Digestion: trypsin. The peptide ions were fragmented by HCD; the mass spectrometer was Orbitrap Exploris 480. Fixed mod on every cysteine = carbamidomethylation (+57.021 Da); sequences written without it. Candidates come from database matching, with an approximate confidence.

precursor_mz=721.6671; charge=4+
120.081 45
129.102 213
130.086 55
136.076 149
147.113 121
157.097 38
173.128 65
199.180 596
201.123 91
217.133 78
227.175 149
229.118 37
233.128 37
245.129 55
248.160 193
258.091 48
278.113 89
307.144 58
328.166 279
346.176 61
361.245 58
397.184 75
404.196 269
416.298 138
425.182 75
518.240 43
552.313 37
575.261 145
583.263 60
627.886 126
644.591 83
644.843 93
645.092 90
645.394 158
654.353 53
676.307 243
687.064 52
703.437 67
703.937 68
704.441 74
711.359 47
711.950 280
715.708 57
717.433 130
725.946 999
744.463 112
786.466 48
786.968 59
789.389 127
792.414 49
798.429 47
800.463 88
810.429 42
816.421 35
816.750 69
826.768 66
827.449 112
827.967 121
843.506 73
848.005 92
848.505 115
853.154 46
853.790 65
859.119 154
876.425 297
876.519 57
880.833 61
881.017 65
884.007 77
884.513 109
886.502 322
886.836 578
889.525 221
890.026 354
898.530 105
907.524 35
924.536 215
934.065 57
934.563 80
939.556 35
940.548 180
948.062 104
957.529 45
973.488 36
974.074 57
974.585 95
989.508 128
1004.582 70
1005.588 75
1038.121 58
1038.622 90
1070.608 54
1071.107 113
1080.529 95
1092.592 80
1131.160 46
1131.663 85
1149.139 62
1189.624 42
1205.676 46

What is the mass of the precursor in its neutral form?
First m/z − 1.00728, then × 4: 2882.639 Da.

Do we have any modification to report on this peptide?
No, there is none to report.

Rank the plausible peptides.
LITSAHWKVYLAARGVLPYVGNLITK, 99%

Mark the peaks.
{"147.113": "y1+", "248.160": "y2+", "361.245": "y3+", "645.394": "y6+", "744.463": "y7+", "907.524": "y8+", "1004.582": "y9+", "786.466": "y15++", "924.536": "y17++", "974.074": "y18++", "1038.121": "y19++", "1131.160": "y20++", "886.502": "y24+++", "227.175": "b2+", "884.007": "b16++", "940.548": "b17++", "1070.608": "b19++", "1205.676": "b22++", "129.102": "y1-H2O+", "130.086": "y1-NH3+", "199.180": "a2+", "397.184": "internal TSAH", "136.076": "imm. Y", "786.968": "y15++ M+1", "884.513": "b16++ M+1", "886.836": "y24+++ M+1", "974.585": "y18++ M+1", "1005.588": "y9+ M+1", "1038.622": "y19++ M+1", "1071.107": "b19++ M+1", "1131.663": "y20++ M+1"}